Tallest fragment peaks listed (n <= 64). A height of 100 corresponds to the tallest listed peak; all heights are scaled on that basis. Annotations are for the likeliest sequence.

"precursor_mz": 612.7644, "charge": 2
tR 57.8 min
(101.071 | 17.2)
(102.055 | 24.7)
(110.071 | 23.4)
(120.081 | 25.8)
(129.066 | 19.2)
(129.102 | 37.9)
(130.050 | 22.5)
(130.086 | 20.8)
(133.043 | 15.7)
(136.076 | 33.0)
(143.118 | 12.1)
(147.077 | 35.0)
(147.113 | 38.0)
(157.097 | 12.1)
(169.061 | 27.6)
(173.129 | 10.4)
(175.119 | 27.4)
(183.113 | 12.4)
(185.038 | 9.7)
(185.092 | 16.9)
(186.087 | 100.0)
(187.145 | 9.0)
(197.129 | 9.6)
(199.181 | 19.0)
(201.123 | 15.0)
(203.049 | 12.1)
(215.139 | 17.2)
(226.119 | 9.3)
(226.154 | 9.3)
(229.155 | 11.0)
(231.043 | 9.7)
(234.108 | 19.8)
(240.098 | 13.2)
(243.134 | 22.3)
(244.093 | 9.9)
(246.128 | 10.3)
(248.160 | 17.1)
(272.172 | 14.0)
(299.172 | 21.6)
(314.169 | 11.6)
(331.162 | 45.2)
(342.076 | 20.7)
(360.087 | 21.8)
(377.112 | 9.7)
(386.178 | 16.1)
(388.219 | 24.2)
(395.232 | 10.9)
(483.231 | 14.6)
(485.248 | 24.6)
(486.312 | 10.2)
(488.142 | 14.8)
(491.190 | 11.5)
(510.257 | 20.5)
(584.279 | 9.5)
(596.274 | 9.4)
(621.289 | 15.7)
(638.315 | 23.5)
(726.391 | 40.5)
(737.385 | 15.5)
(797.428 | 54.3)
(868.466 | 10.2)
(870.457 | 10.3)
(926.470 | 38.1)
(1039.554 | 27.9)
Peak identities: 147.113 = y1 | 248.160 = y2 | 395.232 = y3 | 510.257 = y4 | 638.315 = y5 | 737.385 = y6 | 231.043 = b2 | 360.087 = b3 | 488.142 = b4 | 129.102 = y1-H2O | 130.086 = y1-NH3 | 621.289 = y5-NH3 | 342.076 = b3-H2O | 203.049 = a2 | 101.071 = immonium Q | 102.055 = immonium E | 120.081 = immonium F
Top hit: C[+39.9949]SEQVQDFTK 0.75
Measured neutral mass: 1223.514 Da

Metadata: The study covers Homo sapiens and Mus musculus. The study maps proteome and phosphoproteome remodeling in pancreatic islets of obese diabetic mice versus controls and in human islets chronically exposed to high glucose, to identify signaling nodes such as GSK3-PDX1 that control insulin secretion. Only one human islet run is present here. Digestion enzyme: trypsin. Note that the data were acquired on Q Exactive with HCD fragmentation.